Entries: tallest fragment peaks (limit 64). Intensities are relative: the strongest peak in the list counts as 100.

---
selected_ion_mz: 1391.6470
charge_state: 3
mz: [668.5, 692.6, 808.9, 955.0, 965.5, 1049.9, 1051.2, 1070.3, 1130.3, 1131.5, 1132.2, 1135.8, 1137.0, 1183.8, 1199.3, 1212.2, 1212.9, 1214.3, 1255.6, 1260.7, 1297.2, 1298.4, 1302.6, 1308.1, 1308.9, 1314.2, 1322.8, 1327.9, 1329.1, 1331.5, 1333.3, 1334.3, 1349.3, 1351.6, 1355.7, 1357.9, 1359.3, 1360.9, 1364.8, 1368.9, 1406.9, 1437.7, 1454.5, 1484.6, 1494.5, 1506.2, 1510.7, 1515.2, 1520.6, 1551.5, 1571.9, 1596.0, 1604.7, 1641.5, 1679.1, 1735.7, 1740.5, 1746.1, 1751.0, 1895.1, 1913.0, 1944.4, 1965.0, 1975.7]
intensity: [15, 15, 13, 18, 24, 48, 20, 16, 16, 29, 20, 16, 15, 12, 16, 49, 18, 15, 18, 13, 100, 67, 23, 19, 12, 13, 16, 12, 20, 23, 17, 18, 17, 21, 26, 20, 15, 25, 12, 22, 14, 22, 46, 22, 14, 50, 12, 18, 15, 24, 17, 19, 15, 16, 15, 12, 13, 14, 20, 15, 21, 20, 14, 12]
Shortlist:
#1 VKYLGPFSGESPSYLTGEYPGDYGWDTAGLSADPETFAK (highly likely, 90%)
Calculated mass: 4171.9215 Da; Mass error: -0.6 ppm; Intensity explained: 17%; Backbone bonds with an ion: 8 of 38; Measured neutral mass: 4171.919 Da
Annotation: 692.6 y6, 965.5 y9, 1049.9 y20^2, 1131.5 y21^2, 1135.8 y11, 1331.5 y25^2, 1484.6 b27^2, 1596.0 b30-H2O^2, 1641.5 y31^2, 1913.0 b18

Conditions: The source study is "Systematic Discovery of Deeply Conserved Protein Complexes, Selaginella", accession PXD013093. Source organism: Selaginella moellendorffii. Sample conditions: run type: fraction series; material: green tissue; extract: native protein extract, size exclusion chromatography; fraction: SEC fraction 05. Peptides were generated by digestion with trypsin. The spectra were recorded on Orbitrap Fusion Lumos. Fragments were measured at unit resolution, so match them within 0.5 m/z.